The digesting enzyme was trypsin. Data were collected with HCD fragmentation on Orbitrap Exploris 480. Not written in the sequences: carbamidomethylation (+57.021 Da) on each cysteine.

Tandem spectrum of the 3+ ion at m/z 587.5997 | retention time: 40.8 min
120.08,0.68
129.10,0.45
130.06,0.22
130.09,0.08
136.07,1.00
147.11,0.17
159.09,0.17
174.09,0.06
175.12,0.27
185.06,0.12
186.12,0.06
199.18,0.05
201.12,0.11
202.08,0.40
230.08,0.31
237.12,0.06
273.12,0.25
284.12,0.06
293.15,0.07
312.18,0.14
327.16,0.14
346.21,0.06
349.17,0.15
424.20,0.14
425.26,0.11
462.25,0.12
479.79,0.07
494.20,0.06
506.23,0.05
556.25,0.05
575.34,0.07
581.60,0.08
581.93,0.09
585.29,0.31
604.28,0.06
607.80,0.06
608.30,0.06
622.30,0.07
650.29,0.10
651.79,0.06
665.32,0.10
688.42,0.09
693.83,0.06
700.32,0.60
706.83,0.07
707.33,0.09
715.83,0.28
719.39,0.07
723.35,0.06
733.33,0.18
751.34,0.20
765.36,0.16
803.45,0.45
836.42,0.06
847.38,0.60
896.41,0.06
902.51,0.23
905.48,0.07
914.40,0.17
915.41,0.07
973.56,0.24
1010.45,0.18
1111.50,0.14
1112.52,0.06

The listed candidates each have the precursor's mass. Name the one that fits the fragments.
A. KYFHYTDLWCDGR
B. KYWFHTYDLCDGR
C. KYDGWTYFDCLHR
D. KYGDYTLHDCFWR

(C)
Match counts for b and y ions: 2 for A, 2 for B, 14 for C and 1 for D.

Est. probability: 99%
Identified fragments: imm. Y = 136.07; imm. F = 120.08; y5 = 700.32; y6 = 847.38; y4 = 585.29; y1 = 175.12; b6 = 751.34; y7 = 1010.45; b6-H2O = 733.33; imm. W = 159.09; b7 = 914.40; y8 = 1111.50; y6^2 = 424.20; y2 = 312.18; y3 = 425.26; b5 = 650.29; precursor-H2O^3 M+1 = 581.93; precursor-H2O^3 = 581.60; y4^2 = 293.15; a5 = 622.30; y8^2 = 556.25